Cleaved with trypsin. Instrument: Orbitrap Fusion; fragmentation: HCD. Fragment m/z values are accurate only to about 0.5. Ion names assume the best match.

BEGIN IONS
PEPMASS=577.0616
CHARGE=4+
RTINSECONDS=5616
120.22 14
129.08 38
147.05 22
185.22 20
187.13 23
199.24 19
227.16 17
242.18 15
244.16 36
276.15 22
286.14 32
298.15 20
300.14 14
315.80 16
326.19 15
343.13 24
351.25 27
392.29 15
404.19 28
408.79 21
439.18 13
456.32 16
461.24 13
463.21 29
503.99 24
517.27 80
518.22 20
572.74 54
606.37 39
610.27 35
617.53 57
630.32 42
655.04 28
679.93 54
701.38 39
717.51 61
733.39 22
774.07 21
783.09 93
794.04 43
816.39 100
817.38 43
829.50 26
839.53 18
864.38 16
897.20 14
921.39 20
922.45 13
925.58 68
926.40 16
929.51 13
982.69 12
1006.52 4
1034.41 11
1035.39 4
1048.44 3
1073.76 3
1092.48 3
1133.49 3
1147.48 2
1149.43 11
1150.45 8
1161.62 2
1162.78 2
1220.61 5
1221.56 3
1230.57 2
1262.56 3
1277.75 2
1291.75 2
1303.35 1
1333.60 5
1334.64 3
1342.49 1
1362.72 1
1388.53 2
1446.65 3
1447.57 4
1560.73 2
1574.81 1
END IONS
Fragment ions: y1 +K (147.05); y2 +E (276.15); y3 +K (404.19); y4 +I (517.27); y5 +I (630.32); y5++ (315.80); y6 +A (701.38); y6++ (351.25); y7 +D (816.39); y7++ (408.79); y8 +I (929.51); y12++ (717.51); y13++ +M (783.09); y14++ +L (839.53); y15++ +D (897.20); y16++ +G (925.58); y16+++ (617.53); y17+++ +L (655.04); b2 +QD (244.16); b3 +V (343.13); y1-H2O (129.08); y13-H2O++ (774.07); b4-NH3 (439.18); b6-H2O (610.27); b11-H2O++ (606.37); b12-H2O++ (679.93); b14-H2O++ (794.04); b15-H2O++ (829.50); b18-H2O++ (1006.52); parent-H2O++++ (572.74); F immonium (120.22); y4 13C (518.22); y7 13C (817.38)
Possible identities:
#1 QDVLGDLMSRNFIDAIIKEK | near certain
PTMs: none
Error: +1.1 ppm
Intensity explained: 72%
Precursor neutral mass: 2304.217 Da